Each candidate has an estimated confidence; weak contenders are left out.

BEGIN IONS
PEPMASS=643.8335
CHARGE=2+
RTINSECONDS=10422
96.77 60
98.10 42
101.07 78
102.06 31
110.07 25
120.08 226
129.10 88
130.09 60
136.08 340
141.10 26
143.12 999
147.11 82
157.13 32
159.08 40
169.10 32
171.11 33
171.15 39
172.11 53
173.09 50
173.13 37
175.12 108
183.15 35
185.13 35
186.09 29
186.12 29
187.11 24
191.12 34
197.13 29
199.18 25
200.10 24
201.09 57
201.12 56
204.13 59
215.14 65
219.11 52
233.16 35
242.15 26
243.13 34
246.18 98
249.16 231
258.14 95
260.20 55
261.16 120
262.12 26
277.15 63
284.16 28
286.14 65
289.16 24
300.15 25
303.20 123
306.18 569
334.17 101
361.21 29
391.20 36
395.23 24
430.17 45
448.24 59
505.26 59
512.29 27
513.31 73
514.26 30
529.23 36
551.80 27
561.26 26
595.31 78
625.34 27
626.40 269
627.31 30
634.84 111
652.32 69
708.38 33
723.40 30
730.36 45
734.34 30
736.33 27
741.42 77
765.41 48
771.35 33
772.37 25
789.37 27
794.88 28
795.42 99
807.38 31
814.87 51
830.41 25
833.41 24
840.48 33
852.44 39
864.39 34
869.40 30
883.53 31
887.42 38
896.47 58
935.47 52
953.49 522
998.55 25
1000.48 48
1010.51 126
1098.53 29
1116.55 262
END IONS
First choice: (cam)-LYGTSLFSDVK [medium, 80%]
Measured neutral mass: 1285.652 Da
Fragment annotation:
120.08: imm(F)
129.10: y1-18
130.09: y1-17
136.08: imm(Y)
143.12: a1
147.11: y1
159.08: internal-GT
171.11: b1
173.13: internal-SL-28
201.12: internal-SL
233.16: internal-LF-28
246.18: y2
261.16: internal-LF
289.16: y5-18(2+)
306.18: a2
334.17: b2
361.21: y3
391.20: b3
448.24: y4
561.26: b5-18
595.31: y5
708.38: y6
795.42: y7
896.47: y8
935.47: y9-18
953.49: y9
1098.53: y10-18
1116.55: y10

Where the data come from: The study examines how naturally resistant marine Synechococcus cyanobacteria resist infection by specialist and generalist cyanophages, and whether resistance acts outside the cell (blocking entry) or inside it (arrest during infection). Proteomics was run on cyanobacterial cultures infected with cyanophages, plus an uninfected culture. The sample: organism: Synechococcus; treatment: cyanophage infection. The protease used was trypsin. MS2 spectra: HCD, acquired on Q Exactive.